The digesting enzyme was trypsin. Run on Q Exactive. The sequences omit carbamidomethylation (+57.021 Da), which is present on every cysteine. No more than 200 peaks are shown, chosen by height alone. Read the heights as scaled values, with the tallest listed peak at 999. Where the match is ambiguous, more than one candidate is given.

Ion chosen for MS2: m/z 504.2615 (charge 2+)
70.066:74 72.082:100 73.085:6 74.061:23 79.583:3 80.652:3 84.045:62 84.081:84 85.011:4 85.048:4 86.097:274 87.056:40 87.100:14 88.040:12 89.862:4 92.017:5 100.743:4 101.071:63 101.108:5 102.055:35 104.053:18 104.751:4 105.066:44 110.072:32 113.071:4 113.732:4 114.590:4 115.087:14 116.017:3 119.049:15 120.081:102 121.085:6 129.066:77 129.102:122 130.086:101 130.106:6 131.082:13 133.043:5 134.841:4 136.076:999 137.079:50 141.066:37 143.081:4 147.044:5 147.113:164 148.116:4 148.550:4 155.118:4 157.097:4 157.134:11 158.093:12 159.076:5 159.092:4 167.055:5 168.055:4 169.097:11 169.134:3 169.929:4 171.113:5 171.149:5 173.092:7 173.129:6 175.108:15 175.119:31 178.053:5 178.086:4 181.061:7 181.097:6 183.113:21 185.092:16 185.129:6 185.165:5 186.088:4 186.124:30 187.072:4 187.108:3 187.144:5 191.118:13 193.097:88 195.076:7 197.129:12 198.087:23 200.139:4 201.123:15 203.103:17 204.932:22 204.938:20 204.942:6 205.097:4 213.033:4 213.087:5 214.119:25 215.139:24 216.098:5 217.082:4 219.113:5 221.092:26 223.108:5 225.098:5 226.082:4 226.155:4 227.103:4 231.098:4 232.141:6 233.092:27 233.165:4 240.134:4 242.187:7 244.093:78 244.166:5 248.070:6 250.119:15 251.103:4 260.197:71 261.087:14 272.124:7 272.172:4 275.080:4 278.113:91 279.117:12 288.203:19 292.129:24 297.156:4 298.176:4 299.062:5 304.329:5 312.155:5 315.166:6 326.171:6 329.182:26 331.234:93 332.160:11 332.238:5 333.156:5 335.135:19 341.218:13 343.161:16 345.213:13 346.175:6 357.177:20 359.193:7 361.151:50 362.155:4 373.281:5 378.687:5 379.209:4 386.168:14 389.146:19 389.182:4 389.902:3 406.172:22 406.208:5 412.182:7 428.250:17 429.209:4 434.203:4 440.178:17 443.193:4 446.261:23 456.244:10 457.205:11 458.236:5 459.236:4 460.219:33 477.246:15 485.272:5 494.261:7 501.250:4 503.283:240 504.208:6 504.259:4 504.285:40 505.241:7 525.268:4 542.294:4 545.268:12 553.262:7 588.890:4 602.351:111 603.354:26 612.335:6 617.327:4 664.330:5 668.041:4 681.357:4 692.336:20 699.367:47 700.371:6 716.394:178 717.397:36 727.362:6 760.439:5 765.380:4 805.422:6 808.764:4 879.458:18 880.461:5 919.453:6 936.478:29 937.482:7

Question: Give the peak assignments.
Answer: 147.113 y1+ | 260.197 y2+ | 331.234 y3+ | 446.261 y4+ | 602.351 y6+ | 716.394 y7+ | 879.458 y8+ | 936.478 y9+ | 129.066 b2+ | 292.129 b3+ | 406.172 b4+ | 129.102 y1-H2O+ | 130.086 y1-NH3+ | 242.187 y2-H2O+ | 428.250 y4-H2O+ | 485.272 y5-H2O+ | 699.367 y7-NH3+ | 919.453 y9-NH3+ | 389.146 b4-NH3+ | 101.071 a2+ | 504.259 prec++ | 157.097 internal VG | 157.134 internal AL-CO | 159.076 internal DA-CO | 185.129 internal AL | 186.124 internal NV-CO | 187.072 internal DA | 193.097 internal GY-CO | 214.119 internal NV | 221.092 internal GY | 244.093 internal GDA | 250.119 internal YN-CO | 272.124 internal VGD | 278.113 internal YN | 335.135 internal GYN | 343.161 internal VGDA | 357.177 internal GDAL | 386.168 internal NVGD | 434.203 internal GYNV | 72.082 imm(V) | 84.081 imm(K-NH3) | 86.097 imm(L/I) | 87.056 imm(N) | 88.040 imm(D) | 101.108 imm(K) | 136.076 imm(Y) | 73.085 imm(V) isotope | 87.100 imm(L/I) isotope | 130.106 y1-H2O+ isotope | 137.079 imm(Y) isotope | 148.116 y1+ isotope | 279.117 internal YN isotope | 332.238 y3+ isotope | 603.354 y6+ isotope | 700.371 y7-NH3+ isotope | 717.397 y7+ isotope | 880.461 y8+ isotope | 937.482 y9+ isotope

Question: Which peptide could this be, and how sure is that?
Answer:
#1 AGYNVGDALK	0.99

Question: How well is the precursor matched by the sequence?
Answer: Theoretical m/z = 504.2615, thus error = +0.1 ppm.

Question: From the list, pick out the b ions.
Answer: b2, b3 and b4.